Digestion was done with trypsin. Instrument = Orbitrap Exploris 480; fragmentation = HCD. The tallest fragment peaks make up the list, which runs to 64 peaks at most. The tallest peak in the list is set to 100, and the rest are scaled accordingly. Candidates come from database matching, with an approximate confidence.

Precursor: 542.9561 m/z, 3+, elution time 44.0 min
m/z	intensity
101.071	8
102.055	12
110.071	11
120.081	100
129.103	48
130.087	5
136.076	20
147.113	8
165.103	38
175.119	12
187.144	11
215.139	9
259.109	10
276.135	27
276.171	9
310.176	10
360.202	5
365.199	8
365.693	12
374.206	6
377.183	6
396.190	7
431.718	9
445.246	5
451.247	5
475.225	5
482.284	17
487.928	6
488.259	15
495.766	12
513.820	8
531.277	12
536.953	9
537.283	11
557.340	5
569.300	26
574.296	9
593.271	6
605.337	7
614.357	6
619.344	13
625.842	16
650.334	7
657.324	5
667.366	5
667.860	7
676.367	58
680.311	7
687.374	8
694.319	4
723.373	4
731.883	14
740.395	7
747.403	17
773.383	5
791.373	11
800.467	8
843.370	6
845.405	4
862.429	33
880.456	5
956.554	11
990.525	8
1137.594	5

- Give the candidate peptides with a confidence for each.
  #1 FQTLFKN[Deamidated]QHGHLR | firm, 99%

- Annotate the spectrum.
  [(175.119, "y1"), (482.284, "y4"), (619.344, "y5"), (310.176, "y5^2"), (747.403, "y6"), (374.206, "y6^2"), (862.429, "y7"), (431.718, "y7^2"), (990.525, "y8"), (495.766, "y8^2"), (1137.594, "y9"), (569.300, "y9^2"), (625.842, "y10^2"), (676.367, "y11^2"), (451.247, "y11^3"), (740.395, "y12^2"), (276.135, "b2"), (377.183, "b3"), (880.456, "b7"), (365.693, "y6-17^2"), (845.405, "y7-17"), (667.366, "y11-18^2"), (731.883, "y12-17^2"), (259.109, "b2-17"), (536.953, "precursor-18^3"), (537.283, "precursor-17^3"), (187.144, "int TL-28"), (215.139, "int TL"), (276.171, "int FK"), (101.071, "imm. Q"), (110.071, "imm. H"), (120.081, "imm. F")]